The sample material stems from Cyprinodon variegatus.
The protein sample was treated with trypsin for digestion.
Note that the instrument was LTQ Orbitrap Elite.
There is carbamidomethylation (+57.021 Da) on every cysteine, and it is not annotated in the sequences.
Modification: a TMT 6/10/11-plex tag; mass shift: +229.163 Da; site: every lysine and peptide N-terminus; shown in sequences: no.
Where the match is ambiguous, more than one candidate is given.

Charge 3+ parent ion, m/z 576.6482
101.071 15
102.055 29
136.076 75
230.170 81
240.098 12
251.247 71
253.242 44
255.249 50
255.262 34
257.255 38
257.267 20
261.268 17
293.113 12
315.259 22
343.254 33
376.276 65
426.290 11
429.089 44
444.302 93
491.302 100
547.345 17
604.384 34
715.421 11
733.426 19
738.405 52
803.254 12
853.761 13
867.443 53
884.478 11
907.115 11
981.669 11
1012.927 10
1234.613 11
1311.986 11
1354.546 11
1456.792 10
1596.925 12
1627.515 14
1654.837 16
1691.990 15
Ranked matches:
#1 ITMYEQELDK - confident, 99%
Calculated monoisotopic mass: 1726.9217 Da | Error: +0.6 ppm
Ion assignments:
101.071 15 imm. Q
102.055 29 imm. E
136.076 75 imm. Y
230.170 81 intact tag
240.098 12 unknown
251.247 71 unknown
253.242 44 unknown
255.249 50 unknown
255.262 34 unknown
257.255 38 unknown
257.267 20 unknown
261.268 17 unknown
293.113 12 internal-YE
315.259 22 a1
343.254 33 b1
376.276 65 y1
426.290 11 b2-H2O
429.089 44 unknown
444.302 93 b2
491.302 100 y2
547.345 17 a3
604.384 34 y3
715.421 11 y4-H2O
733.426 19 y4
738.405 52 b4
803.254 12 unknown
853.761 13 unknown
867.443 53 b5
884.478 11 unknown
907.115 11 unknown
981.669 11 unknown
1012.927 10 unknown
1234.613 11 unknown
1311.986 11 unknown
1354.546 11 unknown
1456.792 10 unknown
1596.925 12 unknown
1627.515 14 unknown
1654.837 16 unknown
1691.990 15 unknown